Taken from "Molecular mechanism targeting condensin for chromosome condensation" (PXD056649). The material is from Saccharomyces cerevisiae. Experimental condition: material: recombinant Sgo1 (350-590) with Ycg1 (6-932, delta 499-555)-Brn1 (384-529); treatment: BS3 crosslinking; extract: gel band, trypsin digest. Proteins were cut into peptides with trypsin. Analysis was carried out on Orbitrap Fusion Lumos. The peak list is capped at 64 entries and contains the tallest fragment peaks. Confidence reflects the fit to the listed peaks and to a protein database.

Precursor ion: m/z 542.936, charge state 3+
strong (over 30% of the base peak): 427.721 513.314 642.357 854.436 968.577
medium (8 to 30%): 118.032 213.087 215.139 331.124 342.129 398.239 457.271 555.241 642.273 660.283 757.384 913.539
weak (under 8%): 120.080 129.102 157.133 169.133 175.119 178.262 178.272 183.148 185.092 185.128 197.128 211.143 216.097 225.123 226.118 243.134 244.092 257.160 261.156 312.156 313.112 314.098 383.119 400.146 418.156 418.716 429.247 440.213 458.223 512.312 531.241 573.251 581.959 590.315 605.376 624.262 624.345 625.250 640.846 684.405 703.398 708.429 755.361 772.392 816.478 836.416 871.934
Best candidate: [+42.0106]-SLSQDSIPDEPQLR [good]
Order taken from the database: S1-L2, S3-Q4, P11-L13
Interpreted peaks: 175.119 y1 | 513.314 y4 | 257.160 y4^2 | 642.357 y5 | 757.384 y6 | 854.436 y7 | 427.721 y7^2 | 243.134 b2 | 458.223 b4 | 573.251 b5 | 660.283 b6 | 624.345 y5-H2O | 418.716 y7-H2O^2 | 225.123 b2-H2O | 312.156 b3-H2O | 440.213 b4-H2O | 555.241 b5-H2O | 642.273 b6-H2O | 755.361 b7-H2O | 215.139 a2 | 183.148 internal IP-CO | 185.092 internal PD-CO | 211.143 internal IP | 213.087 internal PD | 216.097 internal SQ | 226.118 internal PQ | 244.092 internal QD | 313.112 internal SQD-H2O | 331.124 internal SQD | 342.129 internal PDE | 418.156 internal SQDS